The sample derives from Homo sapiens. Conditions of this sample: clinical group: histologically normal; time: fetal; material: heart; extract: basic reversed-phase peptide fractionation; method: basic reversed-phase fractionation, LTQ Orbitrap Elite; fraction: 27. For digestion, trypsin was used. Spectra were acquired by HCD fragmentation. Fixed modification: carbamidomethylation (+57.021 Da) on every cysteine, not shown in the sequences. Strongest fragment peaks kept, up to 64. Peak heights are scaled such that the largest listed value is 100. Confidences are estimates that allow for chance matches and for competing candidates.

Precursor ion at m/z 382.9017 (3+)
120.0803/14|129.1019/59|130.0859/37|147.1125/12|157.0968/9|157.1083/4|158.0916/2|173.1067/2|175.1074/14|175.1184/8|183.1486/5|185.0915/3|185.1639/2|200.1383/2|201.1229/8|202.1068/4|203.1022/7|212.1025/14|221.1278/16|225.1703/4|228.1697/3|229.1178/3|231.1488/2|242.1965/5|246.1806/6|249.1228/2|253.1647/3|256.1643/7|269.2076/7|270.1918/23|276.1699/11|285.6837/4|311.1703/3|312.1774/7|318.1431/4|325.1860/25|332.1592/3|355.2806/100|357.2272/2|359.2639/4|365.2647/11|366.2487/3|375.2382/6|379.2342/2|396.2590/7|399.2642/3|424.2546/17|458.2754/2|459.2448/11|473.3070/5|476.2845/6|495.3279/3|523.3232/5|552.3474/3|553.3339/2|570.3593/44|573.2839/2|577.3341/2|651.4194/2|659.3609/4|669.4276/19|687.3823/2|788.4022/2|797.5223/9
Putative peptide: TTFKVPNLVK (very high)
Mods: none
Calculated mass: 1145.6808 Da
Precursor mass error: +2.1 ppm
Bond coverage: 9 of 9
Taxon: Homo sapiens
Observed mass: 1145.683 Da
Peaks accounted for: 120.0803 is F immonium, 129.1019 is y_1-H2O, 130.0859 is y_1-NH3, 147.1125 is y_1, 175.1074 is a_2, 185.0915 is b_2-H2O, 203.1022 is b_2, 228.1697 is y_2-H2O, 246.1806 is y_2, 285.6837 is y_5 2+, 311.1703 is int(VPN), 325.1860 is int(PNL), 332.1592 is b_3-H2O, 359.2639 is y_3, 375.2382 is int(FKV), 399.2642 is y_7 2+, 424.2546 is int(VPNL), 473.3070 is y_4, 476.2845 is int(TFKV), 523.3232 is y_9 2+, 553.3339 is y_5-NH3, 570.3593 is y_5, 577.3341 is b_5, 669.4276 is y_6, 797.5223 is y_7